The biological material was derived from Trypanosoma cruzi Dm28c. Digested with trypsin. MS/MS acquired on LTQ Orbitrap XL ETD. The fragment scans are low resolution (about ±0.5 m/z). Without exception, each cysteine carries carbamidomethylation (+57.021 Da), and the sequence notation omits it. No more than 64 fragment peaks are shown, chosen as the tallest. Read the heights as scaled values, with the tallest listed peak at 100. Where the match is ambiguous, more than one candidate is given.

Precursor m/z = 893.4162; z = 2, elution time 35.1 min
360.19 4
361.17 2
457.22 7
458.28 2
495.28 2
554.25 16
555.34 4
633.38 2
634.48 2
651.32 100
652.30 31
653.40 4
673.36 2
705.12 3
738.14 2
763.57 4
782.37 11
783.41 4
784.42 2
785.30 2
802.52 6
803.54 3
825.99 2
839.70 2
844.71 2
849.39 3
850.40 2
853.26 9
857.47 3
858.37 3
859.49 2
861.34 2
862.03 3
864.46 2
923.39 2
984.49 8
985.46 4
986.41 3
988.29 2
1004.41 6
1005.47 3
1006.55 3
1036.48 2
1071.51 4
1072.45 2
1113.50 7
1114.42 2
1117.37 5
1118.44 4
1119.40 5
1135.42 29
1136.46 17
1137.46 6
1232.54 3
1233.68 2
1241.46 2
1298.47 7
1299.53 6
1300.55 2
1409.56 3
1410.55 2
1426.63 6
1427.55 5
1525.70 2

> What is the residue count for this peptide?
The peptide is 16 residues long.

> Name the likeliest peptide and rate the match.
* M(ox)IVQGQESDMPPPGQR (99%)

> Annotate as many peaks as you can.
651.32 y6, 652.30 y6 iso1, 1135.42 b10, 1136.46 b10 iso1, 554.25 y5, 782.37 y7, 984.49 y9, 1298.47 y12, 457.22 y4, 1113.50 y10, 1004.41 b9, 1299.53 y12 iso1, 1117.37 b10-H2O, 555.34 y5 iso1, 783.41 y7 iso1, 985.46 y9 iso1, 1232.54 b11, 1005.47 b9 iso1, 673.36 b6, 1233.68 b11 iso1, 633.38 y6-H2O, 1114.42 y10 iso1, 458.28 y4 iso1, 1525.70 y14